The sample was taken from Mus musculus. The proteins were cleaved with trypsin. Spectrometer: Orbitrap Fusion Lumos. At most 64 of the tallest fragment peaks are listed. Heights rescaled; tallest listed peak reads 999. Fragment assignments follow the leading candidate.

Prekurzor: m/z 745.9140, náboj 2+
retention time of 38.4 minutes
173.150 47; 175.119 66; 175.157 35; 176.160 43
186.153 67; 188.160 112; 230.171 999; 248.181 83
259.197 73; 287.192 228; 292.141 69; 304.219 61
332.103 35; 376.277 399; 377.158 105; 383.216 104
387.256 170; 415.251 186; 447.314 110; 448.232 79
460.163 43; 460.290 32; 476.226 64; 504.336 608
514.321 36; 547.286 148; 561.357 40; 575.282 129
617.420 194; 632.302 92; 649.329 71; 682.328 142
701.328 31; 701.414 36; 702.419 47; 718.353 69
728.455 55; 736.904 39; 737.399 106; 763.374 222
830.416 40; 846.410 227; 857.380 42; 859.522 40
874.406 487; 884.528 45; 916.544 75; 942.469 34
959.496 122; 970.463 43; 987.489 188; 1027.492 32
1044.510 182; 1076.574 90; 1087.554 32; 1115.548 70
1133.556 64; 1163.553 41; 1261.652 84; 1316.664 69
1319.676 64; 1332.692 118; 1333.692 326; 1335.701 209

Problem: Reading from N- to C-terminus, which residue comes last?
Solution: Lysine (K)

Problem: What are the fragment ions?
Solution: 230.171: whole tag, 504.336: y3, 874.406: b6, 376.277: y1, 287.192: b1, 846.410: a6, 617.420: y4, 987.489: b7, 415.251: b2, 1044.510: b8, 387.256: a2, 547.286: a3, 575.282: b3, 959.496: a7, 447.314: y2, 737.399: precursor-NH3^2, 632.302: b4, 1076.574: y8, 916.544: y7, 259.197: a1, 1115.548: b9, 728.455: y5-NH3, 970.463: b7-NH3, 460.163: internal QC[Carbamidomethyl]GN, 857.380: b6-NH3, 859.522: y6, 736.904: precursor-H2O^2, 332.103: internal C[Carbamidomethyl]GN, 1027.492: b8-NH3, 1087.554: a9

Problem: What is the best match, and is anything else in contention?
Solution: [TMT6plex]-GQC[Carbamidomethyl]GNQIGAK[TMT6plex]
Assignment confidence: 99%

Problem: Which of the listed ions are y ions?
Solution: y1, y2, y3, y4, y6, y7 and y8.

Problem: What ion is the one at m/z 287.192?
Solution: The m/z 287.192 peak is b1, meaning the first residue (G), charge 1+.

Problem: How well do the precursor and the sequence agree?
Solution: Theory gives m/z 745.9111; the error is then +3.9 ppm.

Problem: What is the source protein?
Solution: Tubulin beta-3 chain (Tubb3, Q9ERD7), residues 10 to 19; the same sequence is also encoded elsewhere (other genes: 6).